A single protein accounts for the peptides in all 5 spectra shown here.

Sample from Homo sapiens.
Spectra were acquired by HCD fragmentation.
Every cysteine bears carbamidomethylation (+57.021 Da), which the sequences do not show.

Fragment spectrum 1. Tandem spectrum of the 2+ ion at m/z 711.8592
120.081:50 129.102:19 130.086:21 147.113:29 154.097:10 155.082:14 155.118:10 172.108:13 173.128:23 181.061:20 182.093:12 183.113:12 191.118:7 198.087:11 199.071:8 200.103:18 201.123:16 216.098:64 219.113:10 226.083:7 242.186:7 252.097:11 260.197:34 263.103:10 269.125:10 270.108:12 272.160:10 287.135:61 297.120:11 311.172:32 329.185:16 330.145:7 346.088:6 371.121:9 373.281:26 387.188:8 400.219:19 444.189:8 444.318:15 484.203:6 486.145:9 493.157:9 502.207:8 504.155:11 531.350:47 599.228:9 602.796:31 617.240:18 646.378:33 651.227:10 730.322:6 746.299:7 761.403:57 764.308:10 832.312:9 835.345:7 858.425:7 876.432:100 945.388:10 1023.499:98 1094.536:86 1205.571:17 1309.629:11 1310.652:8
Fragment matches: y1 147.11; y2 260.20; y3 373.28; y4 444.32; y5 531.35; y6 646.38; y7 761.40; y8 876.43; y9 1023.50; y10 1094.54; y12 1309.63; b2 201.12; b3 329.19; b4 400.22; y1-H2O 129.10; y1-NH3 130.09; y2-H2O 242.19; y8-H2O 858.43; y11-NH3 1205.57; y11-H2O²⁺ 602.80; b2-H2O 183.11; b3-H2O 311.17; a2 173.13; internal QA-CO 172.11; internal AF-CO 191.12; internal SQ-H2O 198.09; internal QA 200.10; internal SQ 216.10; internal AF 219.11; internal FD 263.10; internal SQA-H2O 269.13; internal SAL 272.16; internal SQA 287.14; internal DDD 346.09; internal DSAL 387.19; internal FDDD 493.16; F immonium 120.08
Match: ISQAFDDDSALLK
Confidence: 99%

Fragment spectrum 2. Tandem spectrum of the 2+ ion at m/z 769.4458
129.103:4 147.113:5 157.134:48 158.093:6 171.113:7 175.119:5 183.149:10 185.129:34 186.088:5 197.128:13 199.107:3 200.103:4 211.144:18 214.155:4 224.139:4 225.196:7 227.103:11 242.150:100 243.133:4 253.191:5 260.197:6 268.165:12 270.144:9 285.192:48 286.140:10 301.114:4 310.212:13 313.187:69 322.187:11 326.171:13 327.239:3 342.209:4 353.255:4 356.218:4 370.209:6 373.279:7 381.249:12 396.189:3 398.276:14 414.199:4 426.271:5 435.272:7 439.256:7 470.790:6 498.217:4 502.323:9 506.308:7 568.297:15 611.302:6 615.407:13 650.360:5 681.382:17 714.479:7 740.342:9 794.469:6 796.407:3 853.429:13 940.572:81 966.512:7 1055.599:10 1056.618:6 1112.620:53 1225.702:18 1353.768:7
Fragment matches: y1 147.11; y2 260.20; y3 373.28; y4 502.32; y5 615.41; y6 714.48; y8 940.57; y8²⁺ 470.79; y9 1055.60; y10 1112.62; y11 1225.70; y13 1353.77; b2 185.13; b3 242.15; b4 313.19; b5 426.27; y1-H2O 129.10; b3-H2O 224.14; a2 157.13; a3 214.16; a4 285.19; a5 398.28; internal LG 171.11; internal PE-CO 199.11; internal PE 227.10; internal LE 243.13; internal IGD 286.14; internal PEV 326.17; internal LEI 356.22; internal PEVL 439.26; internal PEVLE 568.30; internal PEVLEI 681.38
Match: ALGAIGDPEVLEILK
Confidence: 99%

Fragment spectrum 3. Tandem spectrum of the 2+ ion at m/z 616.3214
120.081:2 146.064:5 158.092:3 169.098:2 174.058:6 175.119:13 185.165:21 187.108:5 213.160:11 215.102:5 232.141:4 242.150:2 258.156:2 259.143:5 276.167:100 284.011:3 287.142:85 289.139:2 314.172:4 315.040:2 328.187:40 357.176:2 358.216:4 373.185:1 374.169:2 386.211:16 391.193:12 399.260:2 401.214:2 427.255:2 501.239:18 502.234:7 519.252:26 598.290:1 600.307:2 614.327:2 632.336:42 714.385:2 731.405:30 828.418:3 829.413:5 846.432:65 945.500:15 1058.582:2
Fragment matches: y1 175.12; y2 276.17; y3 391.19; y4 519.25; y5 632.34; y6 731.41; y7 846.43; y8 945.50; y9 1058.58; b1 174.06; b2 287.14; b3 386.21; b4 501.24; b5 600.31; y1-NH3 158.09; y2-H2O 258.16; y3-H2O 373.19; y3-NH3 374.17; y5-H2O 614.33; y6-NH3 714.39; y7-H2O 828.42; y7-NH3 829.41; a1 146.06; a3 358.22; internal LV-CO 185.17; internal VD-CO 187.11; internal LV 213.16; internal VD 215.10; internal LQ 242.15; internal VDV 314.17; internal LVD 328.19; internal LQD 357.18; internal LVDV 427.26
Match: (ac)-MLVDVLQDTR
Confidence: 99%

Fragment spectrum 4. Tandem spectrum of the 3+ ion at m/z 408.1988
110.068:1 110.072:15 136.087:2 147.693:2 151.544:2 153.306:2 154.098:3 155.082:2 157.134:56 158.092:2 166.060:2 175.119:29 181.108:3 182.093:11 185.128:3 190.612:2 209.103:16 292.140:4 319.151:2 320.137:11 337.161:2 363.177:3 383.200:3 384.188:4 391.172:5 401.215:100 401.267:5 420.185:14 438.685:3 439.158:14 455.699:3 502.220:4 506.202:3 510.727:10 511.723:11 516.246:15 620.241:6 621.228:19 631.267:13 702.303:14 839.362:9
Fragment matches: y1 175.12; y3 401.22; y4 516.25; y5 631.27; y6 702.30; y7 839.36; y7²⁺ 420.19; y8²⁺ 455.70; b2 185.13; y1-NH3 158.09; y3-H2O 383.20; y3-NH3 384.19; y9-H2O²⁺ 510.73; a2 157.13; internal AH-CO 181.11; internal AH 209.10; internal QAH 337.16; internal HADD 439.16; H immonium 110.07
Match: ALQAHADDPER
Confidence: 99%

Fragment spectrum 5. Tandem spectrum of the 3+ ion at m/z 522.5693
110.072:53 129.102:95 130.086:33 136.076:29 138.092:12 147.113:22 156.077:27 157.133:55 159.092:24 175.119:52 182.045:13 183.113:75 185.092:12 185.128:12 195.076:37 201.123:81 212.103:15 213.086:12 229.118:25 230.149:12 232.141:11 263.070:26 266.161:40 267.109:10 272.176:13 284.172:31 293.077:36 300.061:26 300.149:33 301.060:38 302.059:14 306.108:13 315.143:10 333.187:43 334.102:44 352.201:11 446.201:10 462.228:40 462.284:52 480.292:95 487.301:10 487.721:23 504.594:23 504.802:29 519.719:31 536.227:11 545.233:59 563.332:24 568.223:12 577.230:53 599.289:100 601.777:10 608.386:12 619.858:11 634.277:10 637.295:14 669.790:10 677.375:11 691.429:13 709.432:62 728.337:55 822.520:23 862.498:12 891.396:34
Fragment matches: y1 175.12; y2 232.14; y3 333.19; y4 462.23; y5 599.29; y5²⁺ 300.15; y6 728.34; y7 891.40; y7²⁺ 446.20; y8²⁺ 519.72; y9²⁺ 577.23; b2 229.12; y8-CH4SO²⁺ 487.72; y9-CH4SO²⁺ 545.23; y9-H2O²⁺ 568.22; a2 201.12; H immonium 110.07; Y immonium 136.08
Match: EVALDM(ox)YEHETGR
Confidence: 99%

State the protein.
Deoxyhypusine hydroxylase (DOHH, Q9BU89).

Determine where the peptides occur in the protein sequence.
ISQAFDDDSALLK (43-55), MLVDVLQDTR (73-82), ALGAIGDPEVLEILK (94-108), ALQAHADDPER (257-267), EVALDMYEHETGR (274-286).

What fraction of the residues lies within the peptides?
21%, that is 62 of 302 residues.